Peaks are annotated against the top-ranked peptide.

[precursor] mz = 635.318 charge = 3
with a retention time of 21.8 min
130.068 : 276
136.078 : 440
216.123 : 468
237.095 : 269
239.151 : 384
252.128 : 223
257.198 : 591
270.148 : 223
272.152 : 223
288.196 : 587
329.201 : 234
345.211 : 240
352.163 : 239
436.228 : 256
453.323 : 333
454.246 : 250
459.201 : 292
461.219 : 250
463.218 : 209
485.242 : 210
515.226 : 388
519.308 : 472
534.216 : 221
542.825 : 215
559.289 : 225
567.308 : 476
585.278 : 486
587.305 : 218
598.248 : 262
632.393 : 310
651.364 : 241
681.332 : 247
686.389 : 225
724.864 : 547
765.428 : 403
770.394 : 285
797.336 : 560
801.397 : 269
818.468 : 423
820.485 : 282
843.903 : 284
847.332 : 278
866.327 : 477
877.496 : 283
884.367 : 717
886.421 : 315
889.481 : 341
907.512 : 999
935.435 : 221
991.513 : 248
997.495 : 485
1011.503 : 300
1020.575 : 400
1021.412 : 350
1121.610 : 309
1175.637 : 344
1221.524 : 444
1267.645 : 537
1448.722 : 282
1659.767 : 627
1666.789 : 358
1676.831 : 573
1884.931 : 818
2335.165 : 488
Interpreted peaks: 519.31: y5+, 632.39: y6+ +L, 820.49: y8+ +ST, 907.51: y9+ +S, 1020.58: y10+ +L, 797.34: b7+, 884.37: b8+ +S, 843.90: b16++, 136.08: Imm-Y
Matches:
#1 DSKDSTYSLSSTLTLSKA, 90%
Modified residues: none
Calculated mass: 1902.9422 Da
Share of listed intensity explained: 19%
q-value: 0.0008
Measured neutral mass: 1902.932 Da
Residues the ladder does not order: D1-Y7, S11-T12, T14-S16, K17-A18

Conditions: Taxonomy: Homo sapiens. Recorded for this sample: run type: fraction series; strain: IHW09052; material: HLA-homozygous B lymphoblastoid cells; medium: RPMI with 15% fetal bovine serum and sodium pyruvate; extract: HLA-DQ-bound peptides (SPVL3 antibody affinity eluate); fraction: RP-HPLC fraction 22. The peptides went into the measurement without being digested by a protease. Mass spectrometer: TripleTOF 5600.